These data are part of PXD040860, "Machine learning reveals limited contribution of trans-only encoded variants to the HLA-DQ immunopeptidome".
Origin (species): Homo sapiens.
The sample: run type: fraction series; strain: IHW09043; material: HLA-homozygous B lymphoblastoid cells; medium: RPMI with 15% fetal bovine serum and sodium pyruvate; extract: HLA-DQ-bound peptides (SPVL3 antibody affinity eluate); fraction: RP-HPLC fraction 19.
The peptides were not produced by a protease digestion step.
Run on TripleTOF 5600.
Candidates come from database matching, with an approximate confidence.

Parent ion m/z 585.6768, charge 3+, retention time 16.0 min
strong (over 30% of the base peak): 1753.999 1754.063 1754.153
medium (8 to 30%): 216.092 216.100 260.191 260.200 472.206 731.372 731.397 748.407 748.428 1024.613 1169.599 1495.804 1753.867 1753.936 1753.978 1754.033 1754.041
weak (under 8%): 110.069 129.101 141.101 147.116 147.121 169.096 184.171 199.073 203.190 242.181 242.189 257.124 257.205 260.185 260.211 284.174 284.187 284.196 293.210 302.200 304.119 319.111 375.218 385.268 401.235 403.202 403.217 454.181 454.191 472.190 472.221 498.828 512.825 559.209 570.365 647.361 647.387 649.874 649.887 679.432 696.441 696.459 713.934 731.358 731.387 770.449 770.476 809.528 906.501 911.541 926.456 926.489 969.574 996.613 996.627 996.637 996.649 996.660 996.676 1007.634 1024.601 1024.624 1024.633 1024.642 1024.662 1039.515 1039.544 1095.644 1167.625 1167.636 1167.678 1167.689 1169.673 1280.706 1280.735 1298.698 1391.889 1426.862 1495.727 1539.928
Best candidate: TNLKIRQGLPATSDIK - 99%
PTMs: none
Molecular formula: C76H135N23O24
Theoretical neutral mass: 1754.0050 Da
Explained intensity: 19%
Protein match: Phospholipid-transporting ATPase IA (ATP8A1, Q9Y2Q0)
Order not fixed by the main ion series: T1-N2, R6-G8, P10-T12, I15-K16
Peak identities: 199.07: b(2)-NH3 | 216.10: b(2) | 242.19: y(2)-H2O | 260.20: y(2) | 375.22: y(3) | 512.83: b(9)^2 | 570.37: b(5) | 647.39: b(12)^2 | 649.87: y(12)^2 | 713.93: y(13)^2 | 731.40: y(7) | 748.41: b(14)^2 | 770.48: y(14)^2 | 911.54: b(8) | 996.64: a(9) | 1024.62: b(9) | 1167.64: y(11)-H2O | 1280.74: y(12)-H2O | 1426.86: y(13) | 1495.80: b(14) | 1539.93: y(14)